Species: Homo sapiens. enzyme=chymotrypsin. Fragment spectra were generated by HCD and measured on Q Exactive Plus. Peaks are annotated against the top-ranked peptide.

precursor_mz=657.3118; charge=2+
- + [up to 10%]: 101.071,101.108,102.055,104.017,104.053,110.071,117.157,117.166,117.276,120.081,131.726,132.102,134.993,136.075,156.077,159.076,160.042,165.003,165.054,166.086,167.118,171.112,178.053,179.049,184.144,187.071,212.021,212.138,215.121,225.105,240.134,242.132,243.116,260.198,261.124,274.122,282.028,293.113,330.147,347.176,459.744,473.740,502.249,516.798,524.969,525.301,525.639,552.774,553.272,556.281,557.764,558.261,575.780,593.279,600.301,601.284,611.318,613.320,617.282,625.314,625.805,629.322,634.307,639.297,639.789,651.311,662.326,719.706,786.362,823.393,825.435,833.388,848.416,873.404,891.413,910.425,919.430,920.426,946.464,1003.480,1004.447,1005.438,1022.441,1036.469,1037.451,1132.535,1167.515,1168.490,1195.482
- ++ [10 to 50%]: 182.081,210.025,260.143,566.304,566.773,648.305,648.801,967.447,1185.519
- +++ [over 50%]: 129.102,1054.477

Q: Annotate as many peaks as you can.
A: 182.081 = y(1), 823.393 = y(7), 910.425 = y(8), 967.447 = y(9), 1054.477 = y(10), 1185.519 = y(11), 260.143 = b(2), 347.176 = b(3), 833.388 = b(8), 946.464 = b(9), 473.740 = b(9)^2, 502.249 = b(10)^2, 1132.535 = b(11), 566.773 = b(11)^2, 293.113 = y(2)-H2O, 1036.469 = y(10)-H2O, 1037.451 = y(10)-NH3, 1167.515 = y(11)-H2O, 1168.490 = y(11)-NH3, 242.132 = b(2)-H2O, 243.116 = b(2)-NH3, 330.147 = b(3)-NH3, 557.764 = b(11)-H2O^2, 558.261 = b(11)-NH3^2, 101.108 = a(1), 648.305 = precursor-H2O^2, 648.801 = precursor-NH3^2, 159.076 = int. GE-CO, 171.112 = int. LG, 187.071 = int. GE, 102.055 = imm(E), 104.053 = imm(M), 136.075 = imm(Y)

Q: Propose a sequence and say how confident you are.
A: KMSGSGRELGEY [99%]

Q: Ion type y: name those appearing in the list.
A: y1, y7, y8, y9, y10 and y11.

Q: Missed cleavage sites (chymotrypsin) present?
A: 1 missed, following L9.

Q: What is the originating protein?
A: Aldehyde dehydrogenase, mitochondrial (ALDH2, P05091), residues 486 to 497.

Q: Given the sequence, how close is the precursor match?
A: The mass error is +0.7 ppm, as the calculated m/z is 657.3114.